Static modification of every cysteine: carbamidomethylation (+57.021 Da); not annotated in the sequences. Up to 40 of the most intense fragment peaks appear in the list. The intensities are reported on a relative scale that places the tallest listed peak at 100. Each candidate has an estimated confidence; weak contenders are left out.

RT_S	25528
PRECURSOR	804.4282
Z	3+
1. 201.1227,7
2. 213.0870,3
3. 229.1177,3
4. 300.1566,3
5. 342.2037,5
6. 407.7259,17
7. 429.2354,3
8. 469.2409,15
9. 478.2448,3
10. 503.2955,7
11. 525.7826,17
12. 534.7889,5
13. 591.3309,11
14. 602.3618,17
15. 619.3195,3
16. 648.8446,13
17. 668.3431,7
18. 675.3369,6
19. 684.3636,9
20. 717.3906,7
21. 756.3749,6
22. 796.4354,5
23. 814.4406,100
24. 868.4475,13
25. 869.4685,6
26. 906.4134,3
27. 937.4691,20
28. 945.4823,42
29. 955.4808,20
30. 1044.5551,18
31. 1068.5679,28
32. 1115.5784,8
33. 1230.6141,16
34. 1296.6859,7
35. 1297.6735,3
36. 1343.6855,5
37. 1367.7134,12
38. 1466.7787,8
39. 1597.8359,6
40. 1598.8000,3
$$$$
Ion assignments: 503.2955 y4 | 602.3618 y5 | 717.3906 y6 | 814.4406 y7 | 407.7259 y7^2 | 945.4823 y8 | 1044.5551 y9 | 1115.5784 y10 | 1230.6141 y11 | 1343.6855 y12 | 668.3431 b6 | 868.4475 b8 | 955.4808 b9 | 478.2448 b9^2 | 1068.5679 b10 | 534.7889 b10^2 | 591.3309 b11^2 | 1296.6859 b12 | 648.8446 b12^2 | 1367.7134 b13 | 684.3636 b13^2 | 1466.7787 b14 | 1597.8359 b15 | 796.4354 y7-H2O | 937.4691 b9-H2O | 469.2409 b9-H2O^2 | 525.7826 b10-H2O^2 | 201.1227 int. SL | 213.0870 int. PD | 229.1177 int. ID | 300.1566 int. IDA | 342.2037 int. LID | 429.2354 int. SLID
Best match: DGRPIESLSLIDAVMPDVVQTR - 99%
Calculated mass: 2410.2526 Da
Explained intensity: 94%
Backbone bonds with an ion: 12 of 21
Neutral mass: 2410.263 Da

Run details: Material from Homo sapiens was analysed. These are HCD spectra.